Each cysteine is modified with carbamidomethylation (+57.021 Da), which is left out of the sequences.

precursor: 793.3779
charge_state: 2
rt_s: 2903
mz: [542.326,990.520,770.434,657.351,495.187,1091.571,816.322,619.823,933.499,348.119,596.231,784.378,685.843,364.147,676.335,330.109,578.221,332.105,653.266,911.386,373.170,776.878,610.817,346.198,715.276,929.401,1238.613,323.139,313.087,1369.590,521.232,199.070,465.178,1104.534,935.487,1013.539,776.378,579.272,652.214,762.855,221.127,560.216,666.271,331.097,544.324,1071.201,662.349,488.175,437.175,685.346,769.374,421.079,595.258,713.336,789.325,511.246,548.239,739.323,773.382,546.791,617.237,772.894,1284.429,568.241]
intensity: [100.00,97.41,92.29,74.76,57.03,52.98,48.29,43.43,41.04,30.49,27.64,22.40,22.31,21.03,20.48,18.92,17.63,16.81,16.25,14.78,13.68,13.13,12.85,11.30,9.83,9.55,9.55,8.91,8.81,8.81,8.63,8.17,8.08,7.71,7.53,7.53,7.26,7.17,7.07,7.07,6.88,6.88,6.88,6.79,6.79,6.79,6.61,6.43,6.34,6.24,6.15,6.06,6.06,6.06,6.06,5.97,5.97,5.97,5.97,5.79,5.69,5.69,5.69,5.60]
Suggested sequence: DTMFTGYLDPVQAK
P(correct): 0.99
Also possible: nothing close
PTMs: none
Share of listed intensity explained: 71%
Backbone bonds with an ion: 8 of 13
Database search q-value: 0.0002
Protein: Major capsid protein (14, Q9B0A7)
Protein positions: 15-28
Neutral mass: 1584.741 Da
Ion assignments:
m/z 542.33: y5
m/z 990.52: y9
m/z 770.43: y7
m/z 657.35: y6
m/z 495.19: b4
m/z 1091.57: y10
m/z 816.32: b7
m/z 619.82: y11++
m/z 933.50: y8
m/z 348.12: b3
m/z 596.23: b5
m/z 784.38: parent-H2O++
m/z 676.34: y12-H2O++
m/z 330.11: b3-H2O
m/z 578.22: b5-H2O
m/z 653.27: b6
m/z 911.39: b8-H2O
m/z 610.82: y11-H2O++
m/z 929.40: b8
m/z 1238.61: y11
m/z 199.07: b2-H2O
m/z 685.35: y12++
m/z 568.24: a5

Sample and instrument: The biological source of the sample is Mycobacterium phage Bxb1. Pelleted phage particles lysed in 5% SDS/TEAB, S-trap trypsin digestion, desalting; nanoElute 2 with Aurora C18 column, 60 min gradient, timsTOF Pro 2 DDA-PASEF. Sample conditions: material: purified phage particles; extract: SDS lysate, S-trap tryptic digest. Proteolysis was carried out with trypsin. For these measurements the instrument was timsTOF Pro 2.